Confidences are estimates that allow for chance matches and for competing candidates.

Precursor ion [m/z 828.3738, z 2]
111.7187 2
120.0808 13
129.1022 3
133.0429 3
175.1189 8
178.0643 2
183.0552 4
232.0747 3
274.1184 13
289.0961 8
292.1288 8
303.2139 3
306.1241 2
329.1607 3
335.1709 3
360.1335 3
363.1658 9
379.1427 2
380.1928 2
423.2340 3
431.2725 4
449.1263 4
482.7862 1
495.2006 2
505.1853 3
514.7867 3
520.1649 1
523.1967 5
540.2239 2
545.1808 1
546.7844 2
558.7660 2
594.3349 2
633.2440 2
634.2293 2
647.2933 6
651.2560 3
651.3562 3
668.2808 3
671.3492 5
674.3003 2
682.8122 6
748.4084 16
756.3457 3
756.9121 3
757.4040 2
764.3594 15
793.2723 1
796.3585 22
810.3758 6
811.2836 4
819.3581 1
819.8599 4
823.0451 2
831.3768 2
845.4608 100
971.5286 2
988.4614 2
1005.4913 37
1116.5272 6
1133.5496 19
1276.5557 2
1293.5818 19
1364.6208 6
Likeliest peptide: GSFAC[Carbamidomethyl]QC[Carbamidomethyl]PPGYQKR
Chance of being right: 99%
Close rivals: none found
Precursor mass error: -0.8 ppm; From protein: EGF-containing fibulin-like extracellular matrix protein 1 (EFEMP1, Q12805); Protein's organism: Homo sapiens; Precursor neutral mass: 1654.733 Da
Ion assignments:
| m/z | ion |
|---|---|
| 175.1189 | y1 |
| 303.2139 | y2 |
| 431.2725 | y3 |
| 594.3349 | y4 |
| 651.3562 | y5 |
| 748.4084 | y6 |
| 845.4608 | y7 |
| 423.2340 | y7²⁺ |
| 1005.4913 | y8 |
| 1133.5496 | y9 |
| 1293.5818 | y10 |
| 647.2933 | y10²⁺ |
| 1364.6208 | y11 |
| 682.8122 | y11²⁺ |
| 756.3457 | y12²⁺ |
| 292.1288 | b3 |
| 363.1658 | b4 |
| 523.1967 | b5 |
| 651.2560 | b6 |
| 811.2836 | b7 |
| 988.4614 | y8-NH3 |
| 1116.5272 | y9-NH3 |
| 558.7660 | y9-NH3²⁺ |
| 1276.5557 | y10-NH3 |
| 674.3003 | y11-NH3²⁺ |
| 274.1184 | b3-H2O |
| 505.1853 | b5-H2O |
| 633.2440 | b6-H2O |
| 634.2293 | b6-NH3 |
| 793.2723 | b7-H2O |
| 335.1709 | a4 |
| 495.2006 | a5 |
| 819.8599 | precursor-NH3²⁺ |
| 232.0747 | internal-AC[Carbamidomethyl] |
| 289.0961 | internal-C[Carbamidomethyl]Q |
| 360.1335 | internal-AC[Carbamidomethyl]Q |
| 379.1427 | internal-FAC[Carbamidomethyl] |
| 449.1263 | internal-C[Carbamidomethyl]QC[Carbamidomethyl] |
| 520.1649 | internal-AC[Carbamidomethyl]QC[Carbamidomethyl] |
| 671.3492 | internal-PPGYQK |
| 120.0808 | immonium F |
| 133.0429 | immonium C(cam) |

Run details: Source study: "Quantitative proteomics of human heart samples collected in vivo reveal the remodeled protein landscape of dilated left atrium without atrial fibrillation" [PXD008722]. The sample material stems from Homo sapiens. Experimental condition: material: right atrium biopsy; clinical group: mitral valve regurgitation; fraction: 10. Protein digestion was performed with trypsin. Mass spectrometer: Q Exactive. Fragmentation method: HCD.